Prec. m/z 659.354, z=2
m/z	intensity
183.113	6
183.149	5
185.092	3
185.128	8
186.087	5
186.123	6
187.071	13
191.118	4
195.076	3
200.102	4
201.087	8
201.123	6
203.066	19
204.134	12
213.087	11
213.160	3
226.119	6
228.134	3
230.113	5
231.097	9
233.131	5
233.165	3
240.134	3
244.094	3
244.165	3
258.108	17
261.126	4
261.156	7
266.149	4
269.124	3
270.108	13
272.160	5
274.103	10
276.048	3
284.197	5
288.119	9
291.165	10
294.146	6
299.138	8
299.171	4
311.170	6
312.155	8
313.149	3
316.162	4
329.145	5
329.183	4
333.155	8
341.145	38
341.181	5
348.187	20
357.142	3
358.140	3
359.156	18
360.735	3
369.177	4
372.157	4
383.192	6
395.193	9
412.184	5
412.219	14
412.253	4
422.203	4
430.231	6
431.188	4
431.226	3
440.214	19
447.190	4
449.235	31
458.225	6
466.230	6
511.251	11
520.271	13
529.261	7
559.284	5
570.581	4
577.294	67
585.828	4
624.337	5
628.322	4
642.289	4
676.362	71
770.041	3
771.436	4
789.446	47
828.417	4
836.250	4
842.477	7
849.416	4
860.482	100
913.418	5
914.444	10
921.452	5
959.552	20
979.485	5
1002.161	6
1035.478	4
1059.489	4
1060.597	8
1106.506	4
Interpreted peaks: y2+ = 204.134, y3+ = 291.165, y4+ = 348.187, y5+ = 449.235, y6+ = 520.271, y7+ = 577.294, y8+ = 676.362, y9+ = 789.446, y10+ = 860.482, y11+ = 959.552, y12+ = 1060.597, b3+ = 258.108, b4+ = 359.156, b5+ = 458.225, b6+ = 529.261, y2-H2O+ = 186.123, y5-H2O+ = 431.226, y7-H2O+ = 559.284, y9-H2O+ = 771.436, y10-H2O+ = 842.477, b4-H2O+ = 341.145, b5-H2O+ = 440.214, b6-H2O+ = 511.251, b7-H2O+ = 624.337, a3+ = 230.113, a5+ = 430.231, TV-H2O internal = 183.113, AI internal = 185.128, GE internal = 187.071, TV internal = 201.123, ET-H2O internal = 213.087, IV internal = 213.160, VGA internal = 228.134, ET internal = 231.097, GET-H2O internal = 270.108, TVA internal = 272.160, VAI internal = 284.197, GET internal = 288.119, VGAT internal = 329.183
Candidate: AGETVAIVGATGSGK, probability 0.99
Molecular formula: C55H96N16O21
Theoretical neutral mass: 1316.6936 Da
Explained intensity: 68%
Species: Chlorobaculum tepidum
Observed mass: 1316.693 Da
Order not fixed by the main ion series: A1-E3, G14-K15

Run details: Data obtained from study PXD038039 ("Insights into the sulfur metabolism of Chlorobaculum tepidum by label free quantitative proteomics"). In terms of species, the sample is from Chlorobaculum tepidum TLS. The sample: material: whole cell lysate; time: 20 hours post incubation. Digestion: trypsin. Note that fragmentation was by HCD.